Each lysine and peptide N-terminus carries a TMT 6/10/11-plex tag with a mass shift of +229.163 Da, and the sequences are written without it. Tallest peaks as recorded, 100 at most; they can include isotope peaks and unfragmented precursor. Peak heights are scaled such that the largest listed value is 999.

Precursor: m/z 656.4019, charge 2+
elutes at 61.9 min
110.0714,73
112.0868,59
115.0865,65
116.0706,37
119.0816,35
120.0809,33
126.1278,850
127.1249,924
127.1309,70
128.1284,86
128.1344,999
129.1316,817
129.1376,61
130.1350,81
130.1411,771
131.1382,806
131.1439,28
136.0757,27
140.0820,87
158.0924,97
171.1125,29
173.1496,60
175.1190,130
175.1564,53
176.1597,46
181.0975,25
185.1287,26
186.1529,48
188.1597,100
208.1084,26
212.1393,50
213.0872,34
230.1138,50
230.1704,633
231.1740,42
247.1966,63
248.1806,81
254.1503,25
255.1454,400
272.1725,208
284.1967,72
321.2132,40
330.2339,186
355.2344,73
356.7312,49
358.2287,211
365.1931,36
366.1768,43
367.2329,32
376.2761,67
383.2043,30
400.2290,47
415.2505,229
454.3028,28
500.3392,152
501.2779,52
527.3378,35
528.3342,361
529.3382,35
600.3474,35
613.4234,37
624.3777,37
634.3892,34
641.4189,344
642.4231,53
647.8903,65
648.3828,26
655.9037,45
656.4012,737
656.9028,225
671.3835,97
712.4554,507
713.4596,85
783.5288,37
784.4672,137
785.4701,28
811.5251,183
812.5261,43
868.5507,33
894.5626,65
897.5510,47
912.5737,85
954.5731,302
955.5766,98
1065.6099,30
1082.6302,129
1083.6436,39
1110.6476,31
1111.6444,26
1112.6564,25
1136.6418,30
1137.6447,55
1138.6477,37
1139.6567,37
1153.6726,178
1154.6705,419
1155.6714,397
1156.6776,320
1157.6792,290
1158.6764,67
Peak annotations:
| m/z | ion |
|---|---|
| 112.0868 | immonium R-NH3 |
| 126.1278 | reporter |
| 127.1249 | reporter |
| 127.1309 | reporter |
| 128.1284 | reporter |
| 128.1344 | reporter |
| 129.1316 | reporter |
| 129.1376 | reporter |
| 130.1350 | reporter |
| 130.1411 | reporter |
| 131.1382 | reporter |
| 131.1439 | reporter |
| 158.0924 | y1-NH3 |
| 171.1125 | internal-GI |
| 175.1190 | y1 |
| 185.1287 | internal-IA |
| 230.1138 | internal-TQ |
| 230.1704 | cleaved tag |
| 231.1740 | cleaved tag isotope |
| 255.1454 | y2-NH3 |
| 272.1725 | y2 |
| 284.1967 | internal-GII |
| 330.2339 | a1 |
| 355.2344 | internal-GIIA |
| 358.2287 | b1 |
| 383.2043 | y3-NH3 |
| 400.2290 | y3 |
| 415.2505 | b2 |
| 500.3392 | a3 |
| 501.2779 | y4 |
| 528.3342 | b3 |
| 529.3382 | b3 isotope |
| 600.3474 | y5 |
| 613.4234 | a4 |
| 641.4189 | b4 |
| 642.4231 | b4 isotope |
| 647.8903 | p-NH3^2 |
| 656.4012 | p^2 |
| 656.9028 | p^2 isotope |
| 671.3835 | y6 |
| 712.4554 | b5 |
| 713.4596 | b5 isotope |
| 783.5288 | a6 |
| 784.4672 | y7 |
| 785.4701 | y7 isotope |
| 811.5251 | b6 |
| 812.5261 | b6 isotope |
| 894.5626 | b7-H2O |
| 897.5510 | y8 |
| 912.5737 | b7 |
| 954.5731 | y9 |
| 955.5766 | y9 isotope |
Suggested sequence: QGIIAVTQPR
Confidence in the match: 99%
Could also be: -
Precursor error: +1.5 ppm; Share of listed intensity explained: 77%; Cleavages seen: 9 of 9; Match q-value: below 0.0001; Protein: ATP-dependent RNA helicase DHX33 (DHX33, Q9H6R0)

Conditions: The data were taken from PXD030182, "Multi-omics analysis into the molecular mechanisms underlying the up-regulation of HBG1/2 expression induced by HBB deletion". Source organism: Homo sapiens. FASP trypsin digestion, 6-plex TMT labelling, HPLC peptide fractionation, TiO2 phosphopeptide enrichment; nano-LC (EASY-nLC 1000) C18 gradient with formic acid/acetonitrile, Orbitrap Exploris 480, DDA top-15 HCD. Recorded for this sample: strain: HUDEP2; material: cells; mixed conditions: wild type and HBB knockout. Enzyme: trypsin. Fragmentation by HCD.